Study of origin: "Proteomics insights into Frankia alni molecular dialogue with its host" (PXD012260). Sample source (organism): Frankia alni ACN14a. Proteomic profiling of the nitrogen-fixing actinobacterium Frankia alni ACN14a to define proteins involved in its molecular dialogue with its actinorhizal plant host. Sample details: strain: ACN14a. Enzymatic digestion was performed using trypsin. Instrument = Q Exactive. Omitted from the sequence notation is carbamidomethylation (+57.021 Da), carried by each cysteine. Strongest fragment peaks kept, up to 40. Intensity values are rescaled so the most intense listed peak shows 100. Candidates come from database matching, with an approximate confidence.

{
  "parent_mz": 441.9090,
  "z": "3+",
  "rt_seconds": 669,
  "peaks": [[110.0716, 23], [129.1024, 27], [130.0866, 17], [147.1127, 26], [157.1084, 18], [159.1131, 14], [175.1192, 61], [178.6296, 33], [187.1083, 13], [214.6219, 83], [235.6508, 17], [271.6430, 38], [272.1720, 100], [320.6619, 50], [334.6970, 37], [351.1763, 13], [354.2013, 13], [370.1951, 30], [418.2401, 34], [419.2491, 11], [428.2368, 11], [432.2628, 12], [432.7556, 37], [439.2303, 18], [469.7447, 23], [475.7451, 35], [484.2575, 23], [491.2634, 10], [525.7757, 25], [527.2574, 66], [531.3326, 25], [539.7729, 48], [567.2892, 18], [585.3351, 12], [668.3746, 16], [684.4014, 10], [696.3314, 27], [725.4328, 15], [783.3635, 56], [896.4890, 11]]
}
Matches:
1. RRDPDVPNQVK [confident]
Modified residues: none; Backbone bonds with an ion: 7 of 10; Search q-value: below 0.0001; Protein match: Ribose-phosphate pyrophosphokinase (prs, Q0RCC1); Residues: 201-211; Species: Frankia alni; Residues the ladder does not order: P4-D5, P7-N8
Ions assigned:
- y1-H2O, 129.1024
- y1-NH3, 130.0866
- y1, 147.1127
- b2 2+, 157.1084
- b3 2+, 214.6219
- b5 2+, 320.6619
- b6 2+, 370.1951
- b3, 428.2368
- internal-VPNQ, 439.2303
- b8 2+, 475.7451
- b9 2+, 539.7729
- y5, 585.3351
- y6, 684.4014
- y8, 896.4890